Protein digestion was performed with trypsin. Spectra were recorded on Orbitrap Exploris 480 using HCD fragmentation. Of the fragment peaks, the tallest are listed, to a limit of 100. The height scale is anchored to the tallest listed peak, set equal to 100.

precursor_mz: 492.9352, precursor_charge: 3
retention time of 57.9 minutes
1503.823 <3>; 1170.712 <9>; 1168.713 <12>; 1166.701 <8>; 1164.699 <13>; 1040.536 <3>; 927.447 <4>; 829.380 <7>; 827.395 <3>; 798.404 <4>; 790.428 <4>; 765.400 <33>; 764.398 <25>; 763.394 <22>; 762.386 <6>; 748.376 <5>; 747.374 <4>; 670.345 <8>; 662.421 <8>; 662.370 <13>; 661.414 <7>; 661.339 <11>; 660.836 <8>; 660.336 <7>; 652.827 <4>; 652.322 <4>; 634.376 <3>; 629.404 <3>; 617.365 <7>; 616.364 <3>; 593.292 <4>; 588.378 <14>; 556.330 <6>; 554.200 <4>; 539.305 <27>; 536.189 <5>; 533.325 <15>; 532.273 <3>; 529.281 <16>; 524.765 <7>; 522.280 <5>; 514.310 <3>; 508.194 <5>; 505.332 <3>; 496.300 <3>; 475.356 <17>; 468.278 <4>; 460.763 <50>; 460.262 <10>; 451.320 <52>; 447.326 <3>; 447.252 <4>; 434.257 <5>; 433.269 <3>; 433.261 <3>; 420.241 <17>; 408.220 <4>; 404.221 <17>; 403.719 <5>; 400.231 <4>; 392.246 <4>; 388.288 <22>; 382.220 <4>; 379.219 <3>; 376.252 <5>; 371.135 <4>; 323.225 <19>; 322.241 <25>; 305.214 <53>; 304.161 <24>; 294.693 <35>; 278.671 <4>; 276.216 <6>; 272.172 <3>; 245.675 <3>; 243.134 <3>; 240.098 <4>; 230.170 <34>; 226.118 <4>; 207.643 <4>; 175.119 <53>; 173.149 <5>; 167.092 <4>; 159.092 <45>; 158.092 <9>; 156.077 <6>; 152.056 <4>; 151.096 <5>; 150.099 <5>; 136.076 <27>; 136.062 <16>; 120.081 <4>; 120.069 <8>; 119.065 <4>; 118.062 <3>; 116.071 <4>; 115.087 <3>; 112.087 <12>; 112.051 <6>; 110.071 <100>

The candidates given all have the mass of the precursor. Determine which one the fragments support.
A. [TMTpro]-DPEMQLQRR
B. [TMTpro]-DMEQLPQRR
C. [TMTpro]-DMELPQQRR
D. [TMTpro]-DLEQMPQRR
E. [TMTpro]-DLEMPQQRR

Candidate D: [TMTpro]-DLEQMPQRR.

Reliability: 99%
Ion assignments: 175.119 = y1 +R | 556.330 = y4 +PQR | 278.671 = y4++ | 408.220 = y6++ +QM | 529.281 = y8++ +LE | 420.241 = b1 +[TMTpro]-D | 533.325 = b2 +L | 662.370 = b3 +E | 790.428 = b4 +Q | 158.092 = y1-NH3 | 539.305 = y4-NH3 | 670.345 = y5-NH3 | 798.404 = y6-NH3 | 927.447 = y7-NH3 | 1040.536 = y8-NH3 | 392.246 = a1 | 505.332 = a2 | 634.376 = a3 | 112.087 = immonium R-NH3 | 305.214 = whole tag